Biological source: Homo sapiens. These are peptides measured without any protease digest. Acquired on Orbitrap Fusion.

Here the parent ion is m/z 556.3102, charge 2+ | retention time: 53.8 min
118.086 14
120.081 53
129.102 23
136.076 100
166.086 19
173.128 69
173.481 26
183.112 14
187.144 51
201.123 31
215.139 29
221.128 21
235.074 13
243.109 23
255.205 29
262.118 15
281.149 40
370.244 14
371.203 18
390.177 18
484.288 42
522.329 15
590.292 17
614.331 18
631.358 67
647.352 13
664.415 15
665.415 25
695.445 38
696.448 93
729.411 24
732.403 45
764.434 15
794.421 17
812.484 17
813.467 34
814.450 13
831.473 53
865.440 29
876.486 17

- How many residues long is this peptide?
  9 residues.

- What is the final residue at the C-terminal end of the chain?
  V (valine).

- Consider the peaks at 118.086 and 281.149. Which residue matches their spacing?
  Subtraction gives 163.063, which matches the residue mass of tyrosine (Y) (163.063).

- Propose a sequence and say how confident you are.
  1. VTFNQKIYV (prob. 99%)

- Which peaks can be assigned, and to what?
  118.086 = y1, 120.081 = F immonium, 136.076 = Y immonium, 173.128 = a2, 183.112 = b2-H2O, 201.123 = b2, 281.149 = y2, 370.244 = int(QKI), 371.203 = int(NQK), 390.177 = int(FNQ), 484.288 = int(NQKI), 522.329 = y4, 590.292 = b5, 764.434 = y6, 813.467 = b7-H2O, 814.450 = b7-NH3, 831.473 = b7

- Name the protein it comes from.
  KICSTOR complex protein ITFG2 (ITFG2, Q969R8), residues 372 to 380.

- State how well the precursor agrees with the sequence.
  Calculated m/z 556.3109 implies an error of -1.3 ppm.

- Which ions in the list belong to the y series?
  y1, y2, y4 and y6.

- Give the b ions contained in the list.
  b2, b5 and b7.